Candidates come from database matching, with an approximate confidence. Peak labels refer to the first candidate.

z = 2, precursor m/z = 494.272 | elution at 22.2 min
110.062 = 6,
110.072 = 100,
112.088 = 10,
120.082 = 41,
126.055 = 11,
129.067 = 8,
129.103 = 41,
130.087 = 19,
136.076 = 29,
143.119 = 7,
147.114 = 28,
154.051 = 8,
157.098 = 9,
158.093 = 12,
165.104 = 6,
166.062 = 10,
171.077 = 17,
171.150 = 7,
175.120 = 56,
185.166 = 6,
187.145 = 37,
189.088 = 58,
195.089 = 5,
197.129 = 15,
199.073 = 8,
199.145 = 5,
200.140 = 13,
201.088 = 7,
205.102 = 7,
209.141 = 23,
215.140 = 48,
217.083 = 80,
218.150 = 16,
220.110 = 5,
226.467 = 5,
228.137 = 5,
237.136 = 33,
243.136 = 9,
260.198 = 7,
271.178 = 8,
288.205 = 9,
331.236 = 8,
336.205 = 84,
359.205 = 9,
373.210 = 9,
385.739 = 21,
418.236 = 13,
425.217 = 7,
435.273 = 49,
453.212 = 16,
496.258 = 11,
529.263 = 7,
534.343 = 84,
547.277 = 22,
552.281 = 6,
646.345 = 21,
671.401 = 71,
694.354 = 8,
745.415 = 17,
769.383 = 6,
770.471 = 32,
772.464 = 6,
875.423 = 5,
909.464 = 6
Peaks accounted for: 147.114 y1 +K, 218.150 y2 +A, 418.236 y4 +AE, 547.277 y5 +E, 646.345 y6 +V, 745.415 y7 +V, 373.210 y7(2+), 243.136 b2 +EI, 129.103 y1-H2O, 130.087 y1-NH3, 200.140 y2-H2O, 529.263 y5-H2O, 215.140 a2
Peptide: EIVVEAEAK (almost certain)
Modified residues: none
Elemental formula: C43H74N10O16
Calculated monoisotopic mass: 986.5284 Da
Share of listed intensity explained: 20%
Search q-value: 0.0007
Order not fixed by the main ion series: E1-I2, A6-E7
Probable second peptide in the scan: SEVHVFIR [z=2] - 175.120 y1, 217.083 b2, 288.205 y2, 435.273 y3, 453.212 b4, 534.343 y4, 552.281 b5, 671.401 y5, 770.471 y6

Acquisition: Protease used: trypsin. Dissociation method: HCD.